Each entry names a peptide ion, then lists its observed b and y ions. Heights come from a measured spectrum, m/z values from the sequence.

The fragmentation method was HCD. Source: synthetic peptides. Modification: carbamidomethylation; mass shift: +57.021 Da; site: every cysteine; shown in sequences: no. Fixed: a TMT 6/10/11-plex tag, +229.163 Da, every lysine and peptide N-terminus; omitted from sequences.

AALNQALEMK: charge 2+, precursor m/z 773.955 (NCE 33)
301.2073	81 (b1),
372.2444	100 (b2),
376.2757	87 (y1),
485.3285	75 (b3),
507.3162	92 (y2),
599.3714	54 (b4),
636.3588	62 (y3),
727.4300	56 (b5),
749.4429	58 (y4),
798.4671	62 (b6),
820.4800	58 (y5),
911.5512	39 (b7),
948.5386	29 (y6),
1040.5938	51 (b8),
1062.5815	49 (y7),
1171.6343	19 (b9),
1175.6655	25 (y8),
1246.7026	27 (y9)

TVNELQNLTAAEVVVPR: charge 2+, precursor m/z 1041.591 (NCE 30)
175.1190	13 (y1),
272.1717	77 (y2),
331.2179	71 (b1),
371.2401	34 (y3),
430.2863	59 (b2),
470.3085	21 (y4),
544.3292	39 (b3),
569.3770	64 (y5),
648.8671	17 (y12^2+),
673.3718	100 (b4),
698.4196	13 (y6),
769.4567	27 (y7),
786.4559	73 (b5),
840.4938	34 (y8),
914.5145	63 (b6),
941.5414	60 (y9),
1028.5574	51 (b7),
1054.6255	34 (y10),
1141.6415	54 (b8),
1168.6685	68 (y11),
1242.6891	36 (b9),
1296.7271	82 (y12),
1313.7262	21 (b10),
1384.7633	21 (b11),
1409.8110	76 (y13),
1513.8059	38 (b12),
1538.8536	33 (y14),
1612.8744	17 (b13),
1652.8966	75 (y15),
1711.9427	24 (b14),
1751.9650	37 (y16),
1811.0112	19 (b15),
1908.0640	10 (b16)

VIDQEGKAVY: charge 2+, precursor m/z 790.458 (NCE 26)
329.2386	28 (b1),
442.3227	15 (b2),
557.3496	60 (b3),
614.8687	22 (b7^2+),
650.3873	43 (b8^2+),
685.4082	6 (b4),
699.9215	100 (b9^2+),
709.4446	11 (y4),
766.4661	20 (y5),
814.4508	16 (b5),
871.4723	3 (b6),
895.5087	7 (y6),
1023.5672	39 (y7),
1138.5941	15 (y8),
1251.6782	23 (y9)

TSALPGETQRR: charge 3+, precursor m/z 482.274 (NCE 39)
175.1190	32 (y1),
230.1430	1 (y3^2+),
280.6668	24 (y4^2+),
331.2179	6 (b1),
345.1881	2 (y5^2+),
373.6988	2 (y6^2+),
418.2499	21 (b2),
422.2252	40 (y7^2+),
459.2786	4 (y3),
478.7672	5 (y8^2+),
489.2870	100 (b3),
514.2858	2 (y9^2+),
557.8007	8 (y10^2+),
560.3263	3 (y4),
602.3711	45 (b4),
635.8513	9 (b10^2+),
746.3904	3 (y6),
756.4453	3 (b6),
843.4431	11 (y7),
885.4879	3 (b7)

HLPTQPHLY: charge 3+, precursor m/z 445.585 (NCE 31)
182.0812	6 (y1),
184.1182	7 (b1^2+),
240.6602	3 (b2^2+),
289.1866	2 (b3^2+),
295.1652	7 (y2),
339.7104	2 (b4^2+),
367.2291	100 (b1),
403.7397	9 (b5^2+),
428.2216	7 (y7^2+),
432.2242	8 (y3),
480.3132	64 (b2),
520.7956	5 (b7^2+),
529.2769	27 (y4),
657.3355	3 (y5),
678.4136	6 (b4),
758.3832	9 (y6),
806.4722	15 (b5),
855.4359	11 (y7)

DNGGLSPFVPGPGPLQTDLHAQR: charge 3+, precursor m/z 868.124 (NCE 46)
175.1190	27 (y1),
303.1775	10 (y2),
345.1971	74 (b1),
374.2146	18 (y3),
420.7198	2 (y7^2+),
459.2401	19 (b2),
511.2736	20 (y4),
516.2615	19 (b3),
573.2830	100 (b4),
624.3576	83 (y5),
686.3671	70 (b5),
739.3846	16 (y6),
773.3991	97 (b6),
840.4323	37 (y7),
870.4518	9 (b7),
968.4908	24 (y8),
1017.5203	26 (b8),
1081.5748	14 (y9),
1178.6277	15 (y10),
1235.6492	15 (y11),
1332.7019	5 (y12),
1389.7234	6 (y13),
1486.7761	14 (y14)

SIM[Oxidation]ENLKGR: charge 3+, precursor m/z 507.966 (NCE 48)
175.1190	81 (y1),
232.1404	27 (y2),
295.2028	7 (y3^2+),
317.2022	100 (b1),
351.7448	13 (y4^2+),
408.7663	42 (y5^2+),
430.2863	95 (b2),
473.2876	16 (y6^2+),
577.3217	8 (b3),
589.3983	4 (y3),
816.5253	3 (y5),
820.4072	3 (b5),
945.5679	5 (y6)

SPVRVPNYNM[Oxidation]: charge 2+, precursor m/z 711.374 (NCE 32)
166.0532	17 (y1),
280.0962	8 (y2),
317.2022	54 (b1),
384.7501	4 (b5^2+),
433.2765	3 (b6^2+),
443.1595	3 (y3),
490.2979	15 (b7^2+),
513.3234	9 (b3),
571.8296	23 (b8^2+),
628.8511	100 (b9^2+),
654.2552	13 (y5),
669.4245	16 (b4),
753.3236	3 (y6),
768.4929	10 (b5),
865.5457	2 (b6),
979.5886	10 (b7),
1105.5459	23 (y9),
1142.6520	7 (b8),
1256.6949	7 (b9)